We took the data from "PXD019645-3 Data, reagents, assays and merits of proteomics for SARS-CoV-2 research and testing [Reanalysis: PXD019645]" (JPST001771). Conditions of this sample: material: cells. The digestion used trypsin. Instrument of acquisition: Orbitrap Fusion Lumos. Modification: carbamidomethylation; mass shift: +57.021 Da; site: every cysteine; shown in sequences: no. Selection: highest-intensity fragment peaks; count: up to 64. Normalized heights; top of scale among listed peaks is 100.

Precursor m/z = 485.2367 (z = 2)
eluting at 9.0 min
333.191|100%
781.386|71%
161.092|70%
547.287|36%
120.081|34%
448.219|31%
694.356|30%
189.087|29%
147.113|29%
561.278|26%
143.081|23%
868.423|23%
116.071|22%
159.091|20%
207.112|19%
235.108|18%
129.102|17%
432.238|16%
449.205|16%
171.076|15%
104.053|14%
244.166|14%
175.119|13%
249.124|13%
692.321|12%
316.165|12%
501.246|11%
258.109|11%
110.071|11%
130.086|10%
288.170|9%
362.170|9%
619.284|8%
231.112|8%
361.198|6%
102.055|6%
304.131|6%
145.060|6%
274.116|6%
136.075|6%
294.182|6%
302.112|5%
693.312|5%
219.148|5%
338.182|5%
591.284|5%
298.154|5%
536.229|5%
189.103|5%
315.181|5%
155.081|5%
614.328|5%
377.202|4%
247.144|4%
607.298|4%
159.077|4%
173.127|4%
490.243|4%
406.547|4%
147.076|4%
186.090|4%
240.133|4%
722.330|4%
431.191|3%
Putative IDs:
#1 TSSFVDWK: 99%
PTMs: none; Formula: C45H64N10O14; Share of listed intensity explained: 67%; Backbone bonds with an ion: 7 of 7; Neutral mass: 968.459 Da; Order taken from the database: none
Peak assignments: {"147.113": "y1", "333.191": "y2", "448.219": "y3", "547.287": "y4", "694.356": "y5", "781.386": "y6", "868.423": "y7", "189.087": "b2", "129.102": "y1-H2O", "130.086": "y1-NH3", "315.181": "y2-H2O", "316.165": "y2-NH3", "431.191": "y3-NH3", "171.076": "b2-H2O", "258.109": "b3-H2O", "161.092": "a2", "207.112": "internal SF-CO", "219.148": "internal FV-CO", "235.108": "internal SF", "247.144": "internal FV", "274.116": "internal DW-CO", "302.112": "internal DW", "362.170": "internal FVD", "449.205": "internal SFVD", "120.081": "immonium F", "159.091": "immonium W"}